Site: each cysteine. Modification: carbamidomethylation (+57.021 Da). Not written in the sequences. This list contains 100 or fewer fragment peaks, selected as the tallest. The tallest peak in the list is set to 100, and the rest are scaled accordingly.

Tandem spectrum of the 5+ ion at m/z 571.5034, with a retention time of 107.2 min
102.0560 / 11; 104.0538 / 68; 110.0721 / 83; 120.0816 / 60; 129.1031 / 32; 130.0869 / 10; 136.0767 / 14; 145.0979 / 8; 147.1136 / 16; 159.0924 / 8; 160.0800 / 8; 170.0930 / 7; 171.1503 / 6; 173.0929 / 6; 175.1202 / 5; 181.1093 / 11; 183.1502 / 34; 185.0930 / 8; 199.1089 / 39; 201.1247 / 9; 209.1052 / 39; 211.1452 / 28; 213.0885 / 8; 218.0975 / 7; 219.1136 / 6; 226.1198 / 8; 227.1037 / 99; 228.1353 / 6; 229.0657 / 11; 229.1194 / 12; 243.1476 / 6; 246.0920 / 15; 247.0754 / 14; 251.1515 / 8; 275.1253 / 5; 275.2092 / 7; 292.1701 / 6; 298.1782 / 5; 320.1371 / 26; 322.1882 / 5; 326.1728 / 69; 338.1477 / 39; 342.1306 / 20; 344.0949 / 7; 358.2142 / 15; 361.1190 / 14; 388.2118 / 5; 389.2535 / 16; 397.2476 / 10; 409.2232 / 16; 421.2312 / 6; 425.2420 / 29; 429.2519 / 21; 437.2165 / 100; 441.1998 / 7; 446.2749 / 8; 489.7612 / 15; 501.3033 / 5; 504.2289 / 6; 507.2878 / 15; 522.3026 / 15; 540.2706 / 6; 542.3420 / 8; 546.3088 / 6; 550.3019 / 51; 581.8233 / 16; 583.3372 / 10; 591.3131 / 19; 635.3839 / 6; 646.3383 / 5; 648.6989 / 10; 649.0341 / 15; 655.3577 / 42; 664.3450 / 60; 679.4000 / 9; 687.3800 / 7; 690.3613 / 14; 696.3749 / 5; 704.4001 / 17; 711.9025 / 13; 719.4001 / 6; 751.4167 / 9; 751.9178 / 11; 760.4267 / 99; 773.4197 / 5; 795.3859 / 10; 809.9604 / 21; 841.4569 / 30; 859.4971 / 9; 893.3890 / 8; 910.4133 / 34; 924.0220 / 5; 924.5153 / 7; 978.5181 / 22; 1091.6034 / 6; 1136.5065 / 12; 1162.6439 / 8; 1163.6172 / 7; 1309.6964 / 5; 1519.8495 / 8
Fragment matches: 147.1136 is y1 +K | 275.2092 is y2 +K | 389.2535 is y3 +N | 591.3131 is y5 +SD | 704.4001 is y6 +I | 841.4569 is y7 +H | 421.2312 is y7++ | 978.5181 is y8 +H | 489.7612 is y8++ | 1091.6034 is y9 +I | 546.3088 is y9++ | 1162.6439 is y10 +A | 581.8233 is y10++ | 1309.6964 is y11 +F | 655.3577 is y11++ | 711.9025 is y12++ +L | 1519.8495 is y13 +P | 760.4267 is y13++ | 507.2878 is y13+++ | 809.9604 is y14++ +V | 859.4971 is y15++ +V | 924.0220 is y16++ +E | 648.6989 is y17+++ +P | 209.1052 is b2 +HA | 338.1477 is b3 +E | 437.2165 is b4 +V | 219.1136 is b4++ | 550.3019 is b5 +I | 664.3450 is b6 +N | 795.3859 is b7 +M | 910.4133 is b8 +D | 1136.5065 is b10 +PE | 129.1031 is y1-H2O | 130.0869 is y1-NH3 | 751.4167 is y13-H2O++ | 751.9178 is y13-NH3++ | 320.1371 is b3-H2O | 646.3383 is b6-H2O | 893.3890 is b8-NH3 | 181.1093 is a2 | 409.2232 is a4 | 522.3026 is a5 | 183.1502 is internal PL-CO | 185.0930 is internal DP-CO | 199.1089 is internal PE-CO | 201.1247 is internal IS | 211.1452 is internal PL | 213.0885 is internal DP | 218.0975 is internal NM-CO | 227.1037 is internal PE | 228.1353 is internal IN | 229.1194 is internal EV | 243.1476 is internal NK | 246.0920 is internal NM | 247.0754 is internal MD | 251.1515 is internal IH | 275.1253 is internal HH | 322.1882 is internal AIH | 326.1728 is internal PEV | 342.1306 is internal DPE | 358.2142 is internal PLF | 361.1190 is internal NMD | 388.2118 is internal IHH | 425.2420 is internal PEVV | 429.2519 is internal PLFA | 441.1998 is internal DPEV | 635.3839 is internal PEVVPL | 679.4000 is internal PLFAIH | 102.0560 is immonium E | 104.0538 is immonium M | 110.0721 is immonium H | 120.0816 is immonium F | 649.0341 is y17+++ 13C | 924.5153 is y16++ 13C
Peptide: HAEVINMDPEVVPLFAIHHISDNKK - 99%
Mods: none
Calculated monoisotopic mass: 2852.4643 Da
Share of listed intensity explained: 89%
Cleavages seen: 22 of 24
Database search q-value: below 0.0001
Protein match: protein disulfide-isomerase (PDI1, A0A1D8PR99)
Position in protein: 321-345
Taxon: Candida albicans
Neutral mass: 2852.481 Da
Residues whose order the peaks leave open: H1-A2, S21-D22

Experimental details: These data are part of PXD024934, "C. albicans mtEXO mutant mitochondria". The sample under study is from Candida albicans. Experimental condition: material: isolated mitochondria; extract: FASP trypsin digest. Protein digestion was performed with trypsin. Instrument: LTQ Orbitrap Elite (fragmentation by HCD).